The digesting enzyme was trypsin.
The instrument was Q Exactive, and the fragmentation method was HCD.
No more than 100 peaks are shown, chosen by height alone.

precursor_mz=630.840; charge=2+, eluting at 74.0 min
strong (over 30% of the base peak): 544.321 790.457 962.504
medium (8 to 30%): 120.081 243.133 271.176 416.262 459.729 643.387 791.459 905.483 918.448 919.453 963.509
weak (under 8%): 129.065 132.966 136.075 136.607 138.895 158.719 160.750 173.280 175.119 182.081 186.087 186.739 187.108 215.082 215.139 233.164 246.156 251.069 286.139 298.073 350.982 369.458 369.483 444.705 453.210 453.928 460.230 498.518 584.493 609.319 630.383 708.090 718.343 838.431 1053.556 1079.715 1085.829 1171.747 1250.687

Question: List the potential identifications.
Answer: AGGLGDFVQGLAR
Probability correct: 99%
Not ruled out: none in contention

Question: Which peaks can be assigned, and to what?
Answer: 175.119 (y1), 246.156 (y2), 416.262 (y4), 544.321 (y5), 643.387 (y6), 790.457 (y7), 905.483 (y8), 962.504 (y9), 129.065 (b2), 186.087 (b3), 453.210 (b6-H2O), 286.139 (int. LGD), 120.081 (F immonium), 791.459 (y7+i), 963.509 (y9+i)

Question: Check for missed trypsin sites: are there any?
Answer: Missed cleavages: none.

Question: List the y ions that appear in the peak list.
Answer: y1, y2, y4, y5, y6, y7, y8 and y9.

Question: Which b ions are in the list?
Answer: b2 and b3.